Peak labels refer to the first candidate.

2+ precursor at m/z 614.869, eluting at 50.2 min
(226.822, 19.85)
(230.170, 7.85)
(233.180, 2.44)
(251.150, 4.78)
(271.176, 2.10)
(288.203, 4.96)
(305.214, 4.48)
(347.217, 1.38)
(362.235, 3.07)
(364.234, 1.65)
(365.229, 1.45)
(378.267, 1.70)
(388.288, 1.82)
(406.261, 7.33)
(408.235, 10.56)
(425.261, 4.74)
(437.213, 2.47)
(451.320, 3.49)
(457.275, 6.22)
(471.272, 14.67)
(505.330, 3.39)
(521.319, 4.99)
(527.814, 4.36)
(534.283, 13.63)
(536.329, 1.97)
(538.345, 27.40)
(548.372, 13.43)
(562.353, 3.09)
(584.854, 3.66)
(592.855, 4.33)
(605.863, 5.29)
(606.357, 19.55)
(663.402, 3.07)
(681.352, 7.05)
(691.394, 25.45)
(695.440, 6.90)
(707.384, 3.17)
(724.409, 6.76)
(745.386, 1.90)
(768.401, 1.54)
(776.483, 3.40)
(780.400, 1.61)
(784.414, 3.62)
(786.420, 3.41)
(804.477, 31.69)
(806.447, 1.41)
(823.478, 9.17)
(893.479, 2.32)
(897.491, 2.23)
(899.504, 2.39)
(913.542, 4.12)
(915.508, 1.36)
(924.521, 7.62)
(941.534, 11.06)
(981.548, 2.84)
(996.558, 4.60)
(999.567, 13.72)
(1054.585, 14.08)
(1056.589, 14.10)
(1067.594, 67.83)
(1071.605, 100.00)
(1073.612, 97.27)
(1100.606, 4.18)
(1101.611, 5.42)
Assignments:
y2: 288.20
y3: 425.26
y4: 538.35
y6: 724.41
y7: 823.48
b1: 406.26
b2: 505.33
b3: 562.35
b4: 691.39
b5: 804.48
b6: 941.53
b6²⁺: 471.27
b7²⁺: 527.81
y2-NH3: 271.18
y3-NH3: 408.24
y4-NH3: 521.32
y6-NH3: 707.38
y7-NH3: 806.45
a1: 378.27
a4: 663.40
a5: 776.48
a6: 913.54
parent-H2O²⁺: 605.86
parent-NH3²⁺: 606.36
int LHL: 364.23
int GELH: 437.21
intact tag: 305.21
Putative peptide: [+304.2071]-TVGELHLR, 0.99
Mods: a TMTpro tag on the N-terminus | Chemical formula: C48[13C]7H94N14[15N]2O15 | Calculated mass: 1227.7260 Da | Intensity explained: 33% | Measured neutral mass: 1227.723 Da

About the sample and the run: Protease: trypsin. Analysis was carried out on Orbitrap Fusion Lumos.